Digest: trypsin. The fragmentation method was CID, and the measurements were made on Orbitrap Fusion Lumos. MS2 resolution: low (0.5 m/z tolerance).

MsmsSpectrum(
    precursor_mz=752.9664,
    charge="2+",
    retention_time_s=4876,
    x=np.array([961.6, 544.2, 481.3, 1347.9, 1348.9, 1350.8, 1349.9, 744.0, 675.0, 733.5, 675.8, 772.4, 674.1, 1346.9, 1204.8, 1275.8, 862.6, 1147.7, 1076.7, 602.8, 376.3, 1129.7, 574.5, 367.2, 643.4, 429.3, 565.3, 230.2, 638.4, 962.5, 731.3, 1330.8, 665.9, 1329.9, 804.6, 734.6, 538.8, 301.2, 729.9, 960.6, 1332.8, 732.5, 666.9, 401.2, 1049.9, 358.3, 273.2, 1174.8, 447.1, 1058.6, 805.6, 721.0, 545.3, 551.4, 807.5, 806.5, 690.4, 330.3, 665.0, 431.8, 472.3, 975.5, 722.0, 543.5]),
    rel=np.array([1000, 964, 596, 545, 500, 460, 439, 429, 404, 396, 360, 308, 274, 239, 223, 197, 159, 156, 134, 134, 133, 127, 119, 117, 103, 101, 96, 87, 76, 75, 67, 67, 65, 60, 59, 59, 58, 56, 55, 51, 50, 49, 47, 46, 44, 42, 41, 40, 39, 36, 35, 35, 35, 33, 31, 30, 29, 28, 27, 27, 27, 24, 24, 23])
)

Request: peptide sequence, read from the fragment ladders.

Precursor m/z 752.9664 at 2+ works out to 1503.918 Da neutral mass.

y series, reading in from the C-terminus, initial value water plus a proton (19.018):
y1 376.3: +357.3 = K(+229.16)
y2 733.5: +357.2 = K(+229.16)
y3 862.6: +129.1 = E
y4 961.6: +99.0 = V
y5 1076.7: +115.1 = D
y6 1147.7: +71.0 = A
y7 1204.8: +57.1 = G
From the last y ion to the whole peptide (MH+): 300.1 = A with the terminal +229.16

Here is the b series, read from the N-terminus and starting from a proton (1.007):
b1 301.2: +300.2 = A with the terminal +229.16
b(n) 429.3: +128.1 = a gap, perhaps Q, or A + G
b(n) 544.2: +114.9 = D
b(n) 643.4: +99.2 = V
b(n) 772.4: +129.0 = E
b(n) 1129.7: +357.3 = K(+229.16)
Delta (MH+ - H2O - last b): 357.2 = K(+229.16)

The spectrum is assigned to (tmt)-AGADVEK(tmt)K(tmt), calculated mass 1503.923 Da.

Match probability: 99%
Assigned peaks: 376.3 is y1, 733.5 is y2, 862.6 is y3, 961.6 is y4, 481.3 is y4^2, 1076.7 is y5, 538.8 is y5^2, 1147.7 is y6, 574.5 is y6^2, 1204.8 is y7, 602.8 is y7^2, 301.2 is b1, 429.3 is b3, 544.2 is b4, 643.4 is b5, 772.4 is b6, 1129.7 is b7, 1058.6 is y5-H2O, 273.2 is a1, 330.3 is a2, 401.2 is a3, 565.3 is b7^2 or y6-H2O^2, 744.0 is parent-H2O^2, 545.3 is b4 iso1, 734.6 is y2 iso1, 962.5 is y4 iso1